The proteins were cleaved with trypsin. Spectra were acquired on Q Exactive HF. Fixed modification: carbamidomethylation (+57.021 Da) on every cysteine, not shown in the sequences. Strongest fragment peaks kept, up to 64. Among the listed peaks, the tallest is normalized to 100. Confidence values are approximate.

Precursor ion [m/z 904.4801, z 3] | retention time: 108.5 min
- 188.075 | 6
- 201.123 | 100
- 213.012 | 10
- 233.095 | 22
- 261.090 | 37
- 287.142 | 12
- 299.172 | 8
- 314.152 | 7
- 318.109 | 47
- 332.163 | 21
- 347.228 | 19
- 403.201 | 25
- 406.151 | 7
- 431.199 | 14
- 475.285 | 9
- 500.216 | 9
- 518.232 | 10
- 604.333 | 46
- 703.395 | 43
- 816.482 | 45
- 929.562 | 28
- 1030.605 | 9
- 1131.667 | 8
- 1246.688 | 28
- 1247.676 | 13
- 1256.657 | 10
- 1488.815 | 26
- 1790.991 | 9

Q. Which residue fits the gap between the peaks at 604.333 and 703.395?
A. Gap: 99.062 | Match: valine (V) | Residue mass: 99.068

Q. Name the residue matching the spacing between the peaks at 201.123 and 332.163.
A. The residue mass of methionine (M) is 131.040, which matches the gap of 131.040.

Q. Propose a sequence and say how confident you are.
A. SIMEGIQYSTINKDTTLLVEQSIK
Match confidence: firm, 99%

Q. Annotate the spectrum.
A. 201.123: b2; 318.109: internal-MEG; 604.333: y5; 816.482: y7; 703.395: y6; 261.090: internal-ME; 1246.688: y11; 929.562: y8; 1488.815: y13; 233.095: internal-ME-28; 332.163: b3; 347.228: y3; 431.199: internal-IMEG; 518.232: b5; 1030.605: y9; 500.216: b5-18; 475.285: y4; 1131.667: y10; 299.172: internal-GIQ; 314.152: b3-18

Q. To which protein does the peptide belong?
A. Sugar ABC transporter substrate-binding protein (xylF, A0A4Y4BA09, Microbacterium maritypicum), residues 289 to 312.

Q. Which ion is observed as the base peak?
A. The signal at m/z 201.123 corresponds to b2, namely the first 2 residues (SI), charge 1+.